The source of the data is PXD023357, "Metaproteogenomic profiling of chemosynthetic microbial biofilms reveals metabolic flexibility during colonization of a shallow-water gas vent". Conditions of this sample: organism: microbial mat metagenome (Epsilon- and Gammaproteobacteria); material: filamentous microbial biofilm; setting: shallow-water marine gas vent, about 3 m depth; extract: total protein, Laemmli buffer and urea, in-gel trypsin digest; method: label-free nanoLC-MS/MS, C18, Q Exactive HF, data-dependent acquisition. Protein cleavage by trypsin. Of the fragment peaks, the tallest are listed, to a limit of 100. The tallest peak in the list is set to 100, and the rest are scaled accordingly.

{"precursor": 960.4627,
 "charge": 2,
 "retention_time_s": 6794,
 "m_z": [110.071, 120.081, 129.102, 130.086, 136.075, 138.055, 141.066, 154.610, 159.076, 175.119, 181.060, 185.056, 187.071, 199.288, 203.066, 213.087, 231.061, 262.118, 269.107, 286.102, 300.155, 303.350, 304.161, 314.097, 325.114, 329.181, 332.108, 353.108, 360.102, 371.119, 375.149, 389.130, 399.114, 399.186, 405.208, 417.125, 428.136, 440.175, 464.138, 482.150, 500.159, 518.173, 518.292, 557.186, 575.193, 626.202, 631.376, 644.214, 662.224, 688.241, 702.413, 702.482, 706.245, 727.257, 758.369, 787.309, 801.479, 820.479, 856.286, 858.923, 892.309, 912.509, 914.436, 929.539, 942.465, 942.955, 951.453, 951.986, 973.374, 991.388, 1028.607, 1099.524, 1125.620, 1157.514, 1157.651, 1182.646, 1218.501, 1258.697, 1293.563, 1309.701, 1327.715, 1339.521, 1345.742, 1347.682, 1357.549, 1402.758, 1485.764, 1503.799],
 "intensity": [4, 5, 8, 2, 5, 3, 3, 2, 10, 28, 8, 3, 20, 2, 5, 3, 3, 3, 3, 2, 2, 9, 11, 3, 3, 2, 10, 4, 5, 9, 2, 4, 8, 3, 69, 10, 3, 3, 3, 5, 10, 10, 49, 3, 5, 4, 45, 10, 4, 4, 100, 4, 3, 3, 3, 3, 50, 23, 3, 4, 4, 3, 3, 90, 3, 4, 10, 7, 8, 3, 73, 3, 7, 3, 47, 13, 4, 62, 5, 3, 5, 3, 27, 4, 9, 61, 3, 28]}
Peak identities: 159.076 (a2) | 175.119 (y1) | 187.071 (b2) | 203.066 (internal N(+0.98)D-CO) | 231.061 (internal N(+0.98)D) | 304.161 (y2) | 314.097 (internal N(+0.98)DT-H2O) | 332.108 (internal N(+0.98)DT) | 360.102 (internal EN(+0.98)D) | 375.149 (internal GSTE) | 389.130 (a4) | 399.114 (b4-H2O) | 405.208 (y3) | 417.125 (b4) | 500.159 (b5-H2O) | 518.173 (b5) | 518.292 (y4) | 557.186 (b6-H2O) | 575.193 (b6) | 631.376 (y5) | 644.214 (b7-H2O) | 662.224 (b7) | 702.413 (y6) | 801.479 (y7) | 858.923 (y16-NH3++) | 892.309 (b9) | 912.509 (y8-NH3) | 929.539 (y8) | 951.453 (precursor-H2O++) | 973.374 (b10-H2O) | 991.388 (b10) | 1028.607 (y9) | 1157.651 (y10) | 1218.501 (b12) | 1258.697 (y11) | 1327.715 (y12-H2O) | 1402.758 (y13) | 1503.799 (y14)
Assignment: GEN(+0.98)DTGSTEVQVALLTER
How sure: tentative
Other contenders: GEN(+0.98)DTGSTEVQVALITER (tentative)
Mass alone cannot separate the I and L versions.
Observed mass: 1918.911 Da